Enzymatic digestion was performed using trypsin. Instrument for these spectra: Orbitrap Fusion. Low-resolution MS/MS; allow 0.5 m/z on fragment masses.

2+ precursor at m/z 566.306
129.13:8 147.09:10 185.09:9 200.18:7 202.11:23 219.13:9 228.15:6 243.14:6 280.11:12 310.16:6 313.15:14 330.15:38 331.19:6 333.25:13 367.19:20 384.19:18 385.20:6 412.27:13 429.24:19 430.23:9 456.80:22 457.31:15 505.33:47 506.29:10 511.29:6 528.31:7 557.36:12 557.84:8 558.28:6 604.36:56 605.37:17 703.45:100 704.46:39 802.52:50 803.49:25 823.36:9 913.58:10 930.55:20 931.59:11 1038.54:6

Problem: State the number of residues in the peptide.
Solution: Residue count: 11.

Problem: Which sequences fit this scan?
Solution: SNQVVVGDSVK
Chance of being right: 99%
Other possibilities: none

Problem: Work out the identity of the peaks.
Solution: 703.45: y7+ | 604.36: y6+ | 802.52: y8+ | 505.33: y5+ | 704.46: y7+ isotope | 330.15: b3+ | 803.49: y8+ isotope | 202.11: b2+ | 456.80: y9-H2O++ | 930.55: y9+ | 429.24: b4+ | 605.37: y6+ isotope | 313.15: b3-NH3+ | 412.27: b4-NH3+ | 333.25: y3+ | 557.36: prec-H2O++ | 931.59: y9+ isotope | 506.29: y5+ isotope | 913.58: y9-NH3+ | 147.09: y1+ | 185.09: b2-NH3+ | 129.13: y1-H2O+ | 528.31: b5+ | 511.29: b5-NH3+ | 228.15: y2-H2O+

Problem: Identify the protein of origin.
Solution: Glutamyl-tRNA(Gln) amidotransferase subunit D (gatD, A9A139), residues 17 to 27.

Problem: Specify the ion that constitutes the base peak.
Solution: Ion: y7+. m/z: 703.45. Corresponds to the last 7 residues (VVGDSVK), charge 1+.